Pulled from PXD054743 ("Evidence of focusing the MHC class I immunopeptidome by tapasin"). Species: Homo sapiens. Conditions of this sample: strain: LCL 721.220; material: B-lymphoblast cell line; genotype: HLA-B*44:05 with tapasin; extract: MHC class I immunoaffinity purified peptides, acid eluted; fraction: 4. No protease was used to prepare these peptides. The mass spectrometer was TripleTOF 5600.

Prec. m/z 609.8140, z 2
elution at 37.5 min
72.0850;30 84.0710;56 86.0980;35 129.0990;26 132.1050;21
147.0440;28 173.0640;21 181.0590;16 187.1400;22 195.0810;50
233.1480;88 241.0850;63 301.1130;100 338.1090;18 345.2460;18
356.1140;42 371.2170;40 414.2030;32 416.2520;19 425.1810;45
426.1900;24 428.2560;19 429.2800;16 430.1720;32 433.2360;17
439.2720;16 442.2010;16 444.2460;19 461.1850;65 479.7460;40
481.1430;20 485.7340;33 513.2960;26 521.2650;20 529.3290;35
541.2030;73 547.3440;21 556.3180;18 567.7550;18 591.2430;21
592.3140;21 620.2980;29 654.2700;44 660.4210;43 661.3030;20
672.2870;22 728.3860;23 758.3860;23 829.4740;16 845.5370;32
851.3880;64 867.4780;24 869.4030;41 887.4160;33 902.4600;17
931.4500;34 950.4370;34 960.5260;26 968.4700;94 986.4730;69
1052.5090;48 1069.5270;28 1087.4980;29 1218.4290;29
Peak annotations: y2 at 233.1480 | y5 at 547.3440 | y6 at 660.4210 | y9 at 960.5260 | b6 at 672.2870 | b8 at 887.4160 | b9 at 986.4730 | y5-H2O at 529.3290 | b2-H2O at 241.0850 | b3-H2O at 356.1140 | b6-H2O at 654.2700 | b8-H2O at 869.4030 | b9-H2O at 968.4700 | b10-H2O at 1069.5270 | int(DGQ) at 301.1130 | L/I immonium at 86.0980
Ranking:
1. EEDGQLKSVTI [confident]
Modified residues: none
Calculated mass: 1217.6139 Da
Mass error: -0.4 ppm
Bonds covered: 5 of 10
Organism: Homo sapiens
Neutral mass: 1217.613 Da